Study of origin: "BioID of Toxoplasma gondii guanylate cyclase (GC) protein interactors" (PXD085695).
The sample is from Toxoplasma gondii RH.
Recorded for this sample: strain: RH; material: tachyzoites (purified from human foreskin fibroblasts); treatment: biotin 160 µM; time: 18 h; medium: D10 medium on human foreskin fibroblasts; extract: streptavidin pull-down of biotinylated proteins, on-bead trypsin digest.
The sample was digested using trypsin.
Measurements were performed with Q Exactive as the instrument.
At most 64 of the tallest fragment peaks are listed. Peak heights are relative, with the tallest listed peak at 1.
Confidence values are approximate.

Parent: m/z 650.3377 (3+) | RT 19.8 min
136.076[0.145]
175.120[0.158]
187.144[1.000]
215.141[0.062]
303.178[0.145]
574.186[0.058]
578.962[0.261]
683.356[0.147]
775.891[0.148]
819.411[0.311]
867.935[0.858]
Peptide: TIPSNASHRPVGATAGEAGR 90%
PTMs: none
Elemental formula: C80H133N29O28
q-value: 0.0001
Source protein: Clathrin coat assembly protein, putative (BN1205_040890, B9QKM4)
Order taken from the database: T1-I2, N5-A6, S7-E17, A18-G19
Peak identities:
m/z 175.120: y1
m/z 187.144: a2
m/z 215.141: b2
m/z 303.178: y3
m/z 578.962: y18(3+)
m/z 683.356: y14(2+)
m/z 775.891: y16(2+)
m/z 819.411: y17(2+)
m/z 867.935: y18(2+)